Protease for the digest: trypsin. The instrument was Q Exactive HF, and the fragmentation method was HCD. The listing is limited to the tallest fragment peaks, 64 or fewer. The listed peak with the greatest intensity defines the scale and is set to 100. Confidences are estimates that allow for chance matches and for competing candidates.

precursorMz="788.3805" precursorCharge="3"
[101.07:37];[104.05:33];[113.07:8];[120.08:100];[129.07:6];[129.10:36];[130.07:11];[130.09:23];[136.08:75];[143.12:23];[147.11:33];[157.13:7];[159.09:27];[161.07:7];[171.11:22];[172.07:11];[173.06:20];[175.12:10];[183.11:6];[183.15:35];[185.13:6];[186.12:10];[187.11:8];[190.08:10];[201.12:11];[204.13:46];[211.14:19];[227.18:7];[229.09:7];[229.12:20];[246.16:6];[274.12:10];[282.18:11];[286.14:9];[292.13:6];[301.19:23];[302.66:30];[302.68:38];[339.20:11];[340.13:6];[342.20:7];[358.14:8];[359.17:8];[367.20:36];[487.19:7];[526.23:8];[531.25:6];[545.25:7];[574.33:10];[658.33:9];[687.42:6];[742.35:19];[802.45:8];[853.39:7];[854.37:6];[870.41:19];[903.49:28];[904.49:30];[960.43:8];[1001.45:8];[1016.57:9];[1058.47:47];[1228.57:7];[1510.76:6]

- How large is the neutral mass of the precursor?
  2362.120 Da. Working: subtract the proton mass 1.00728 from the m/z, then multiply by 3.

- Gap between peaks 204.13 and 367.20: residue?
  The match is tyrosine (Y): gap 163.07, residue mass 163.06.

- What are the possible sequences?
  DGQGFSVYPLAGIGMQNNFYGK (99%)

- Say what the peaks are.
  147.11 → y1
204.13 → y2
367.20 → y3
742.35 → y6
870.41 → y7
1001.45 → y8
1058.47 → y9
1228.57 → y11
173.06 → b2
358.14 → b4
854.37 → b8
129.10 → y1-H2O
130.09 → y1-NH3
186.12 → y2-H2O
187.11 → y2-NH3
340.13 → b4-H2O
487.19 → b5-H2O
129.07 → AG internal
143.12 → GI-CO internal
157.13 → LA-CO internal
171.11 → GI internal
183.15 → PL-CO internal
185.13 → LA internal
211.14 → PL internal
229.09 → NN internal
274.12 → GFS-H2O internal
282.18 → PLA internal
292.13 → GFS internal
339.20 → PLAG internal
101.07 → imm(Q)
104.05 → imm(M)
120.08 → imm(F)
136.08 → imm(Y)